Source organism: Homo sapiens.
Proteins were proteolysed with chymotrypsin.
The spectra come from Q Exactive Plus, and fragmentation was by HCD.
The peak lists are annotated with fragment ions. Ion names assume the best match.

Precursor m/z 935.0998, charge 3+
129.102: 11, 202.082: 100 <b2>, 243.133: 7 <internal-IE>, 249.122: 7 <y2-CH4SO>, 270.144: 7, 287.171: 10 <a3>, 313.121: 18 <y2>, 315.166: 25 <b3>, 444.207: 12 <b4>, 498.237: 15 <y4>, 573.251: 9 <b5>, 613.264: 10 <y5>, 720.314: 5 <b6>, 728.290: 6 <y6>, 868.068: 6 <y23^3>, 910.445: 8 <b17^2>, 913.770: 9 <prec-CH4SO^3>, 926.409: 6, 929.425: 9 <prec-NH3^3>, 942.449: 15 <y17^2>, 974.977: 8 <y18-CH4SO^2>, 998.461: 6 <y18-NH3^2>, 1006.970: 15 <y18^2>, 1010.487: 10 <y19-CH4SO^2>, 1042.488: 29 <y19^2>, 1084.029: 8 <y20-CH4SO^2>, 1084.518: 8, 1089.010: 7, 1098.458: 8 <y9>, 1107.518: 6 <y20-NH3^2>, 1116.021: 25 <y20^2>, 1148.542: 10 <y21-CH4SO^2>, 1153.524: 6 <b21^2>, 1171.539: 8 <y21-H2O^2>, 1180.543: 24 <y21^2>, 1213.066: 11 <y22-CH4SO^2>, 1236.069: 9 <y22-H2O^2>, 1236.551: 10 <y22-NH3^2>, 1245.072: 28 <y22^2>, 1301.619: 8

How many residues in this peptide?
25 residues.

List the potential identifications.
SNIEEFAEGSKINASKNQQDDGKM[Oxidation]F (confidence 99%)